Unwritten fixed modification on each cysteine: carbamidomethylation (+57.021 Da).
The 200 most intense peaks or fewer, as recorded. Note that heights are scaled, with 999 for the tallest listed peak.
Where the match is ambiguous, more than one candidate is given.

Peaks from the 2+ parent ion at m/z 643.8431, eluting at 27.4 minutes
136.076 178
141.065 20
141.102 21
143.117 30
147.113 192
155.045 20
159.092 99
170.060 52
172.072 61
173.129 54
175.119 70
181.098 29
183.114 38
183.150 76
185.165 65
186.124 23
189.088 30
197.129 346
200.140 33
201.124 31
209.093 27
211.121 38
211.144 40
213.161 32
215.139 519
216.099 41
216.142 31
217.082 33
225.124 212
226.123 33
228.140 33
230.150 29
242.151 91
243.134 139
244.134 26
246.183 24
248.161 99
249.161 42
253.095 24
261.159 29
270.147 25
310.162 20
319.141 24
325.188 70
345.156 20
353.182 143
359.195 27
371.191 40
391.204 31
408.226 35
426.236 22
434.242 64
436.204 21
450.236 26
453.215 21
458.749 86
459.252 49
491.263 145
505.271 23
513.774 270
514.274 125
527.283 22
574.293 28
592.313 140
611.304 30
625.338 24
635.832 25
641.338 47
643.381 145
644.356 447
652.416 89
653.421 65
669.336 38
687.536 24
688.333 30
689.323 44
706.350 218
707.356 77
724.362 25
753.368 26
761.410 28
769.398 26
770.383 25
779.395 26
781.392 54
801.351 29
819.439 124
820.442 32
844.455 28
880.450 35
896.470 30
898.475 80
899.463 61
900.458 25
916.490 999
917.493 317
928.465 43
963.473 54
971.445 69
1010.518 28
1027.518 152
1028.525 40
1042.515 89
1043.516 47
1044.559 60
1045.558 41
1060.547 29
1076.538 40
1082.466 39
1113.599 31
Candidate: EIQPLNTGWTK, very strong, 99%
Mods: none
Chemical formula: C58H91N15O18
Intensity explained: 60%
Cleavages seen: 9 of 10
Order not shown by the fragments: E1-I2
Peak annotations: 147.113 is y(1); 248.161 is y(2); 434.242 is y(3); 491.263 is y(4); 592.313 is y(5); 706.350 is y(6); 819.439 is y(7); 916.490 is y(8); 458.749 is y(8) 2+; 1044.559 is y(9); 243.134 is b(2); 371.191 is b(3); 230.150 is y(2)-H2O; 574.293 is y(5)-H2O; 689.323 is y(6)-NH3; 898.475 is y(8)-H2O; 899.463 is y(8)-NH3; 1027.518 is y(9)-NH3; 513.774 is y(9)-H2O 2+; 225.124 is b(2)-H2O; 353.182 is b(3)-H2O; 450.236 is b(4)-H2O; 779.395 is b(7)-NH3; 215.139 is a(2); 183.150 is PL-CO internal; 211.144 is PL internal; 216.099 is NT internal; 242.151 is IQ internal; 325.188 is PLN internal; 345.156 is TGW internal; 426.236 is PLNT internal; 669.336 is PLNTGW internal; 159.092 is imm. W; 216.142 is a(2) isotope; 459.252 is y(8) 2+ isotope; 514.274 is y(9)-H2O 2+ isotope; 707.356 is y(6) isotope; 820.442 is y(7) isotope; 900.458 is y(8)-NH3 isotope; 917.493 is y(8) isotope; 1028.525 is y(9)-NH3 isotope; 1045.558 is y(9) isotope

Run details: The sample: organism: Plasmodium falciparum; strain: NF54; extract: streptavidin pull-down of biotinylated proteins; method: nanoLC-MS/MS Orbitrap Exploris 480 DDA positive mode. Digestion of the proteins employed trypsin. Fragmentation type: HCD.